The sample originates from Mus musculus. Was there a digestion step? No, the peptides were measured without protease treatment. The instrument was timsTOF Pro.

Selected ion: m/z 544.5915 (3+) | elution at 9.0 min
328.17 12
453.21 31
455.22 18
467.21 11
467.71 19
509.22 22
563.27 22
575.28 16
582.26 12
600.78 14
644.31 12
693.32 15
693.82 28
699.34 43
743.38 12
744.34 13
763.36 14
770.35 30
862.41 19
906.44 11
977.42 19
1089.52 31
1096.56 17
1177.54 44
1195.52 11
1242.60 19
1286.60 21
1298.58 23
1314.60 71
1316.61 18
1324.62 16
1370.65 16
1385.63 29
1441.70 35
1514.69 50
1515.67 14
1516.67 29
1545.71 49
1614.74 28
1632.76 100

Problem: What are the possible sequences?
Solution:
1) SCAKHKDYPFHAEV (high, 99%)

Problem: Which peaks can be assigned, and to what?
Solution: b(6)++ 328.17, y(4) 455.22, b(8)++ 467.21, b(5)-H2O 509.22, b(12)++ 693.32, y(6) 699.34, b(7) 770.35, y(7) 862.41, y(8) 977.42, b(10) 1177.54, y(10) 1242.60, a(11) 1286.60, b(11) 1314.60, b(12) 1385.63, y(12) 1441.70, b(13) 1514.69

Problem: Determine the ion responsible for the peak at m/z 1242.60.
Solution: m/z 1242.60 is labelled y(10), which refers to the last 10 residues (HKDYPFHAEV), charge 1+.

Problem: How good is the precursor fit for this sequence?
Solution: Calc. m/z 544.5927, error -2.2 ppm.

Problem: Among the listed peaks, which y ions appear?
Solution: y4, y6, y7, y8, y10 and y12.